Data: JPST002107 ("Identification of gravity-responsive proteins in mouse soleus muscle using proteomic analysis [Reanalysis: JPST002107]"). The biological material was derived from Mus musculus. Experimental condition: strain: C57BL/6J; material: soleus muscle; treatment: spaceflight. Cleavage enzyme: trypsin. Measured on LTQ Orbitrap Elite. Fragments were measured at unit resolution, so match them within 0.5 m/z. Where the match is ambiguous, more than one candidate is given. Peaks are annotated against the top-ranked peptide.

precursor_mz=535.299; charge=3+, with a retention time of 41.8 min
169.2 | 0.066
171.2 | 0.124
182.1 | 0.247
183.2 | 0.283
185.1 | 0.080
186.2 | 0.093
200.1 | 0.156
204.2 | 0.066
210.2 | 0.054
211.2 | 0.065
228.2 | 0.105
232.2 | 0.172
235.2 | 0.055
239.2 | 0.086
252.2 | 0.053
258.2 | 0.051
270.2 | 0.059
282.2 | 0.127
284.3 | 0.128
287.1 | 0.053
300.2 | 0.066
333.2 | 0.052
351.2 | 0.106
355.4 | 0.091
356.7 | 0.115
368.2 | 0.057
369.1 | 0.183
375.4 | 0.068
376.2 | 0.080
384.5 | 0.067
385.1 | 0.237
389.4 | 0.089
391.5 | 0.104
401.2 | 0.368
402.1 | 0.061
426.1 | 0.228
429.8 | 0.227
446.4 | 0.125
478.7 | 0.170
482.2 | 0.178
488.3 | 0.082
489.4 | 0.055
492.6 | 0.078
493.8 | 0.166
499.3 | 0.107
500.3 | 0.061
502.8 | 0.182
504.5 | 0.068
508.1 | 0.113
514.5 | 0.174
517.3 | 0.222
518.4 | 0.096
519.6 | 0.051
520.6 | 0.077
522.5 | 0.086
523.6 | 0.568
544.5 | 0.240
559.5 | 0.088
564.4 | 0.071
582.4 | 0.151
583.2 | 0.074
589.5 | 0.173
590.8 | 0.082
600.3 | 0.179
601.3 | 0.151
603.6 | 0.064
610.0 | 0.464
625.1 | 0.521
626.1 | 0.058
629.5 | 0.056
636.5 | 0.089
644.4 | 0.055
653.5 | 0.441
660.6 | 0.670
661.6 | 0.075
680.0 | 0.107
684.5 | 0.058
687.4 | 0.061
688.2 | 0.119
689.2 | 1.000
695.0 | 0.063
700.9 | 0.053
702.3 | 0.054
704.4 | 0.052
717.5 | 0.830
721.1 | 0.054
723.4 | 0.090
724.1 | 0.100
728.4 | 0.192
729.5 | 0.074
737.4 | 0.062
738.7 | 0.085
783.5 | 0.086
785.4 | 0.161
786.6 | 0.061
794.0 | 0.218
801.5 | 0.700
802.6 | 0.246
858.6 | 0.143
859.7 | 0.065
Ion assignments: -
Candidates, best first: not identified